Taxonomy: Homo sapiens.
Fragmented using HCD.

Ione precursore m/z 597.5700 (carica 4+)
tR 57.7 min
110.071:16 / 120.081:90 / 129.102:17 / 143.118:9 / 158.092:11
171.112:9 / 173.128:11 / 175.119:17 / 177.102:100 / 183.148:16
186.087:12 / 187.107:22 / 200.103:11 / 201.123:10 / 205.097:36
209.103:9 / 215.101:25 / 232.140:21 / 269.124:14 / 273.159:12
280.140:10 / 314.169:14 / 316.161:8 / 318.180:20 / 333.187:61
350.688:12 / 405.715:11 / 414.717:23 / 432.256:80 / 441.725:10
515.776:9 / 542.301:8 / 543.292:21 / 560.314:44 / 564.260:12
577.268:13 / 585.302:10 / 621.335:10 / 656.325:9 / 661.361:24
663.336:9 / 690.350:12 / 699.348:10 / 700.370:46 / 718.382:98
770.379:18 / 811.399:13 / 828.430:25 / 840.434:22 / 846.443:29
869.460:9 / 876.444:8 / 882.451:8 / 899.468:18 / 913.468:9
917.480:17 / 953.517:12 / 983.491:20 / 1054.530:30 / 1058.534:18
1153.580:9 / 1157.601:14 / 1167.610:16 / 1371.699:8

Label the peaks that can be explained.
175.119 is y1 | 232.140 is y2 | 333.187 is y3 | 432.256 is y4 | 560.314 is y5 | 661.361 is y6 | 718.382 is y7 | 846.443 is y8 | 917.480 is y9 | 205.097 is b2 | 318.180 is b3 | 405.715 is b8 2+ | 1058.534 is b10 | 1157.601 is b11 | 1371.699 is b13 | 158.092 is y1-NH3 | 316.161 is y3-NH3 | 542.301 is y5-H2O | 543.292 is y5-NH3 | 700.370 is y7-H2O | 350.688 is y7-H2O 2+ | 828.430 is y8-H2O | 414.717 is y8-H2O 2+ | 899.468 is y9-H2O | 585.302 is b6-NH3 | 177.102 is a2 | 143.118 is int. VA-CO | 171.112 is int. VA | 173.128 is int. VT-CO | 186.087 is int. AN | 187.107 is int. VD-CO | 200.103 is int. AQ | 201.123 is int. VT | 209.103 is int. AH | 215.101 is int. VD | 314.169 is int. VVD | 110.071 is imm(H) | 120.081 is imm(F)

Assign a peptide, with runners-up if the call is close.
GFIANVAHTFVVDVAQGTQVTGR 0.90

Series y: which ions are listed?
y1, y2, y3, y4, y5, y6, y7, y8 and y9.

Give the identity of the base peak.
The peak at m/z 177.102 is a2: the first 2 residues (GF), charge 1+, minus CO.